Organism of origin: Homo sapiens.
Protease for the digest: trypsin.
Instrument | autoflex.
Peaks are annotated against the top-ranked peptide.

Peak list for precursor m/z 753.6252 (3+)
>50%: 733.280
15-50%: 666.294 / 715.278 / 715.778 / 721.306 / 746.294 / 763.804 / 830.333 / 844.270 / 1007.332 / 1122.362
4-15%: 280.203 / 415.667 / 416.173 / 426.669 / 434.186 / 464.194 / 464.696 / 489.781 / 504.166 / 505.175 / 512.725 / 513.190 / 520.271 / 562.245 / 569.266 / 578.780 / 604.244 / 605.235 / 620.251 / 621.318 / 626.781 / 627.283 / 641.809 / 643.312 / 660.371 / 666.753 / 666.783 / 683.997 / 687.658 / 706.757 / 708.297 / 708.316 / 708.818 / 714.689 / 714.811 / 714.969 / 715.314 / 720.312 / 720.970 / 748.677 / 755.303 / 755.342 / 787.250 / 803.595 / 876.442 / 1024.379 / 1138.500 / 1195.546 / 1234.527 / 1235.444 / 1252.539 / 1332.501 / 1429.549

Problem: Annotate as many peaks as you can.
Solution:
- 415.667: b7++
- 416.173: y4-H2O+
- 434.186: y4+
- 464.194: b8++
- 464.696: b8++ iso1
- 504.166: y9++
- 512.725: b9++
- 520.271: int. PPPLD
- 569.266: b10++
- 604.244: b5+
- 620.251: y6+
- 626.781: b11++
- 627.283: b11++ iso1
- 666.294: y13-H3PO4++
- 666.753: y12++
- 706.757: y13-NH3++
- 708.316: b12++
- 708.818: b12++ iso1
- 714.811: y14-H3PO4++
- 715.278: y13++
- 715.314: y14-H3PO4++ iso1
- 715.778: y13++ iso1
- 720.970: precursor-H3PO4+++
- 721.306: precursor-H3PO4+++ iso1
- 733.280: b6+
- 746.294: y8-H3PO4+
- 763.804: y14++
- 787.250: y7+
- 830.333: b7+
- 844.270: y8+
- 1007.332: y9+
- 1024.379: y10-H3PO4+
- 1122.362: y10+
- 1234.527: b11-H2O+
- 1235.444: y11+
- 1252.539: b11+
- 1332.501: y12+
- 1429.549: y13+

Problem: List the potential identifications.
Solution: KNDMDEPPPLDYGS(ph)GEDDGK
Est. probability: 99%

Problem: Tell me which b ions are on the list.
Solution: b5, b6, b7, b8, b9, b10, b11 and b12.

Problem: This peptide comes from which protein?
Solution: Chromodomain-helicase-DNA-binding protein 3 (CHD3, Q12873), residues 584 to 603.

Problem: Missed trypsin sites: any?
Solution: No cut occurred after K1, so the count is 1.

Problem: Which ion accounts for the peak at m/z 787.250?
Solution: The annotation at m/z 787.250 is y7+, which stands for the last 7 residues (SGEDDGK), charge 1+.